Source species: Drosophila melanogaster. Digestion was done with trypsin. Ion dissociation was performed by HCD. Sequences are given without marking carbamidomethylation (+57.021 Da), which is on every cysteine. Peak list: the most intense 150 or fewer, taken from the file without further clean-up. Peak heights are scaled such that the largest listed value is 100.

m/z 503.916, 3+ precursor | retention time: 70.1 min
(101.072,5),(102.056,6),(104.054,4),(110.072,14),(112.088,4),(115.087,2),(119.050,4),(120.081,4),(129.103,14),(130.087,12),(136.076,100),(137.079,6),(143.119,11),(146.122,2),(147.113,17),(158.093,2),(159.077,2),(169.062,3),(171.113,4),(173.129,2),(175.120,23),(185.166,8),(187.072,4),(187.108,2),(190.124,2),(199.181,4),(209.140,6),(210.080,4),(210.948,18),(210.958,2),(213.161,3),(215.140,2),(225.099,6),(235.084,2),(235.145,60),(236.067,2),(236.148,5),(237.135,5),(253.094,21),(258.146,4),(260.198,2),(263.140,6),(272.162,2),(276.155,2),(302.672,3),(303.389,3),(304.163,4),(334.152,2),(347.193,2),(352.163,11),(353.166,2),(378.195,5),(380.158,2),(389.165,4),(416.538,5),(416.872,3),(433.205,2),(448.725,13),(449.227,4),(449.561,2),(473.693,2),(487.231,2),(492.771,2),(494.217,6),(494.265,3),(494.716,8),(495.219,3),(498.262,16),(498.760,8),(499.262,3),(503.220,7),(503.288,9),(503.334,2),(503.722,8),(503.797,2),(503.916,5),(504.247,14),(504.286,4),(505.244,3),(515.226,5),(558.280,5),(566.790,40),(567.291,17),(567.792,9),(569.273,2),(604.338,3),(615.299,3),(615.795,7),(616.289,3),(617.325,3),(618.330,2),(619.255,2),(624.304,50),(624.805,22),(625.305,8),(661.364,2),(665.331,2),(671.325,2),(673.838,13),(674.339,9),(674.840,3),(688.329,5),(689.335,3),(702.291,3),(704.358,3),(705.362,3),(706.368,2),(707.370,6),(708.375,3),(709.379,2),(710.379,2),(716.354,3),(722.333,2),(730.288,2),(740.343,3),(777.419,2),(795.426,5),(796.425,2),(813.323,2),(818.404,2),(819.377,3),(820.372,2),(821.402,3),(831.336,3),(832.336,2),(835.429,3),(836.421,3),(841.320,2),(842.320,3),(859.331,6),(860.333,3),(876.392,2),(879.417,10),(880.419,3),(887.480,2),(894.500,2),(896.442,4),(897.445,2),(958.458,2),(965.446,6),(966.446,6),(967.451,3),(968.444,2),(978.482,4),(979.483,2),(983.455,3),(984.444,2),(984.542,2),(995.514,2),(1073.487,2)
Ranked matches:
1. YVDHVYECLRR	secure
Theoretical neutral mass: 1508.7194 Da | Protein: Sulfide:quinone oxidoreductase, mitochondrial (Sqor, Q9VZF6) | Species: Drosophila melanogaster
Marked peaks: 102.056 immonium E, 110.072 immonium H, 112.088 immonium R-NH3, 136.076 immonium Y, 137.079 immonium Y isotope, 158.093 y1-NH3, 175.120 y1, 209.140 internal HV-CO, 225.099 internal DH-CO, 235.145 a2, 236.148 a2 isotope, 237.135 internal HV, 253.094 internal DH, 263.140 b2, 302.672 y4++, 352.163 internal VDH, 353.166 internal VDH isotope, 378.195 y8+++, 416.538 y9+++, 416.872 y9+++ isotope, 448.725 y6++, 449.227 y6++ isotope, 449.561 y10+++, 487.231 a4, 498.262 y7++, 498.760 y7++ isotope, 499.262 y7++ 2nd isotope, 503.916 precursor+++, 515.226 b4, 558.280 y8-NH3++, 566.790 y8++, 567.291 y8++ isotope, 567.792 y8++ 2nd isotope, 604.338 y4, 615.299 y9-H2O++, 615.795 y9-NH3++, 624.304 y9++, 624.805 y9++ isotope, 625.305 y9++ 2nd isotope, 665.331 y10-NH3++, 673.838 y10++, 674.339 y10++ isotope, 674.840 y10++ 2nd isotope, 716.354 y5-NH3, 879.417 y6-NH3, 880.419 y6-NH3 isotope, 896.442 y6, 897.445 y6 isotope, 978.482 y7-NH3, 979.483 y7-NH3 isotope, 995.514 y7